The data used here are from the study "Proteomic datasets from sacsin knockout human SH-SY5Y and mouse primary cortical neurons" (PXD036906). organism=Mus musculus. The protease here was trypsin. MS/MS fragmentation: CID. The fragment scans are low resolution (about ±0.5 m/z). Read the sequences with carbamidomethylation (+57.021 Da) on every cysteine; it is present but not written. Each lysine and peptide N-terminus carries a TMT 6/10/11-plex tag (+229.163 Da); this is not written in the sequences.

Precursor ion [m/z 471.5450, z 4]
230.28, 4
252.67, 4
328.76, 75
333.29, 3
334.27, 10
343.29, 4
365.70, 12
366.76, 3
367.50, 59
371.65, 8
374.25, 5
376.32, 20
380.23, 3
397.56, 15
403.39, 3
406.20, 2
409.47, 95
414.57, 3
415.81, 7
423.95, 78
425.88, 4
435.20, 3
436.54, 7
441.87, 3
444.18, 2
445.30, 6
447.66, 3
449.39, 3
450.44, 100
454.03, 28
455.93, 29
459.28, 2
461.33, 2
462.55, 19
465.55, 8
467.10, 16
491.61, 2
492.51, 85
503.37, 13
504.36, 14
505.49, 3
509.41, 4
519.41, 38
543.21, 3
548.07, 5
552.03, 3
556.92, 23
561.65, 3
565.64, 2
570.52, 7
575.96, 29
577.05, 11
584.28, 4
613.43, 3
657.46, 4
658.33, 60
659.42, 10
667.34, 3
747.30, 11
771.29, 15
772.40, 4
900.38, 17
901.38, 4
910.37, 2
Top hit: IEADLEHLKK
Confidence: very high
Modified residues: only the fixed ones
Molecular formula: C77[13C]12H150N17[15N]3O23
Calculated mass: 1882.1496 Da
Precursor error: +0.7 ppm
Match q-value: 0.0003
Protein's organism: Mus musculus
What each peak is: b1 at 343.29, y2^2 at 367.50, y5^3 at 371.65, y1 at 376.32, y6^3 at 409.47, y3^2 at 423.95, a2 at 444.18, b6^2 at 450.44, p-H2O^4 at 467.10, y4^2 at 492.51, b9^3 at 503.37, b7^2 at 519.41, b3 at 543.21, y5^2 at 556.92, b8^2 at 575.96, y6^2 at 613.43, b4 at 658.33, b4 isotope at 659.42, b5 or y9^2 at 771.29, b6 at 900.38, b6 isotope at 901.38